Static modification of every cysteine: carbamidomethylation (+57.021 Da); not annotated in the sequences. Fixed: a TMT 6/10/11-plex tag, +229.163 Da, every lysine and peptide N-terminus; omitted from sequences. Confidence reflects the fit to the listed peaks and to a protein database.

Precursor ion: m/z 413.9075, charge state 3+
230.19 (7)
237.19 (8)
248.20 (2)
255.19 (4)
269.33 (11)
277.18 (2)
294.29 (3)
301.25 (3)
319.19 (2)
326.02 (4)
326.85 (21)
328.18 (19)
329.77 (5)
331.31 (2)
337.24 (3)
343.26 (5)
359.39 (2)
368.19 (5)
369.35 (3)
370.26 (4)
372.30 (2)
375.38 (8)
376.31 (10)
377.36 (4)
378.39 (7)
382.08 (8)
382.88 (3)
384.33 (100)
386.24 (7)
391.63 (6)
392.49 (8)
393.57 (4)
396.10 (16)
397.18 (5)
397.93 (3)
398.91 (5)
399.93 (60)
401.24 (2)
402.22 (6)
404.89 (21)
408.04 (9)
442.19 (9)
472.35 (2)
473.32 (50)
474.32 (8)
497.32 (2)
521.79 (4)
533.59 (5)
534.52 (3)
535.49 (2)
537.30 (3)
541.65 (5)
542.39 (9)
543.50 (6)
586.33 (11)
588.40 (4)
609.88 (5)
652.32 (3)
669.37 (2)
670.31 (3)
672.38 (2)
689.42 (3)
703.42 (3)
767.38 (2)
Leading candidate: GIHDDPK
Confidence: 95%
PTMs: only the fixed ones
Intensity explained: 42%
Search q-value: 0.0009
Species: Mus musculus
Precursor neutral mass: 1238.701 Da
Interpreted peaks:
230.19 (7) (unknown)
237.19 (8) (y2^2)
248.20 (2) (unknown)
255.19 (4) (unknown)
269.33 (11) (b3^2)
277.18 (2) (unknown)
294.29 (3) (unknown)
301.25 (3) (unknown)
319.19 (2) (unknown)
326.02 (4) (unknown)
326.85 (21) (b4^2)
328.18 (19) (unknown)
329.77 (5) (unknown)
331.31 (2) (unknown)
337.24 (3) (unknown)
343.26 (5) (unknown)
359.39 (2) (unknown)
368.19 (5) (unknown)
369.35 (3) (unknown)
370.26 (4) (unknown)
372.30 (2) (a2)
375.38 (8) (unknown)
376.31 (10) (y1)
377.36 (4) (unknown)
378.39 (7) (unknown)
382.08 (8) (unknown)
382.88 (3) (unknown)
384.33 (100) (b5^2)
386.24 (7) (unknown)
391.63 (6) (unknown)
392.49 (8) (unknown)
393.57 (4) (unknown)
396.10 (16) (unknown)
397.18 (5) (unknown)
397.93 (3) (unknown)
398.91 (5) (unknown)
399.93 (60) (unknown)
401.24 (2) (unknown)
402.22 (6) (unknown)
404.89 (21) (unknown)
408.04 (9) (precursor-18^3)
442.19 (9) (unknown)
472.35 (2) (unknown)
473.32 (50) (y2)
474.32 (8) (y2 iso1)
497.32 (2) (unknown)
521.79 (4) (unknown)
533.59 (5) (unknown)
534.52 (3) (unknown)
535.49 (2) (unknown)
537.30 (3) (b3)
541.65 (5) (unknown)
542.39 (9) (unknown)
543.50 (6) (unknown)
586.33 (11) (unknown)
588.40 (4) (y3)
609.88 (5) (unknown)
652.32 (3) (b4)
669.37 (2) (unknown)
670.31 (3) (unknown)
672.38 (2) (unknown)
689.42 (3) (unknown)
703.42 (3) (y4)
767.38 (2) (b5)

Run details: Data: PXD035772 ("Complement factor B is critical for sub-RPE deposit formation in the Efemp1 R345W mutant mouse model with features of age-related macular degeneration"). Species sampled: Mus musculus. Digested with trypsin. Instrument and fragmentation method: Orbitrap Fusion Lumos, CID. The fragment scans are low resolution (about ±0.5 m/z).